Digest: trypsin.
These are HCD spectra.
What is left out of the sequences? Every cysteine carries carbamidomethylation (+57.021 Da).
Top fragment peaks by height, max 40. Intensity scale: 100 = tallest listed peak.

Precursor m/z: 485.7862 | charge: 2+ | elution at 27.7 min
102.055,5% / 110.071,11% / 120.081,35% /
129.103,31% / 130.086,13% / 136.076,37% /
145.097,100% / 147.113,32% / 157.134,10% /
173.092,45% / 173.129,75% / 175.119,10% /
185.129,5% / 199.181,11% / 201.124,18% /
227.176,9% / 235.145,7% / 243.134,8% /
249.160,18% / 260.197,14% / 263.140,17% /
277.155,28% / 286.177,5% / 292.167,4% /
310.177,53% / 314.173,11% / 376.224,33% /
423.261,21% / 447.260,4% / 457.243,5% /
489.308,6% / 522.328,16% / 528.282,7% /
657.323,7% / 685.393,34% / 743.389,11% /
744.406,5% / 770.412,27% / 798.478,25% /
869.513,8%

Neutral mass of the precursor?
969.558 Da = 2 × (m/z − 1.00728).

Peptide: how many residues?
The peptide is 8 residues long.

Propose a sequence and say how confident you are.
TAIYVIYK 99%

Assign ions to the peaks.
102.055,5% [unknown] / 110.071,11% [unknown] / 120.081,35% [unknown] /
129.103,31% [y1-18] / 130.086,13% [y1-17] / 136.076,37% [imm. Y] /
145.097,100% [a2] / 147.113,32% [y1] / 157.134,10% [int. AI-28] /
173.092,45% [b2] / 173.129,75% [unknown] / 175.119,10% [unknown] /
185.129,5% [int. AI] / 199.181,11% [unknown] / 201.124,18% [unknown] /
227.176,9% [unknown] / 235.145,7% [int. YV-28] / 243.134,8% [unknown] /
249.160,18% [int. IY-28] / 260.197,14% [unknown] / 263.140,17% [int. YV] /
277.155,28% [int. IY] / 286.177,5% [b3] / 292.167,4% [y2-18] /
310.177,53% [y2] / 314.173,11% [unknown] / 376.224,33% [int. IYV] /
423.261,21% [y3] / 447.260,4% [int. AIYV] / 457.243,5% [unknown] /
489.308,6% [int. IYVI] / 522.328,16% [y4] / 528.282,7% [unknown] /
657.323,7% [unknown] / 685.393,34% [y5] / 743.389,11% [unknown] /
744.406,5% [unknown] / 770.412,27% [unknown] / 798.478,25% [y6] /
869.513,8% [y7]

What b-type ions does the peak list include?
b2 and b3.

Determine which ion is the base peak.
m/z 145.097, ion a2, the first 2 residues (TA), charge 1+, minus CO.

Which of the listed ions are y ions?
y1, y2, y3, y4, y5, y6 and y7.

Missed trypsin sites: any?
The peptide contains none.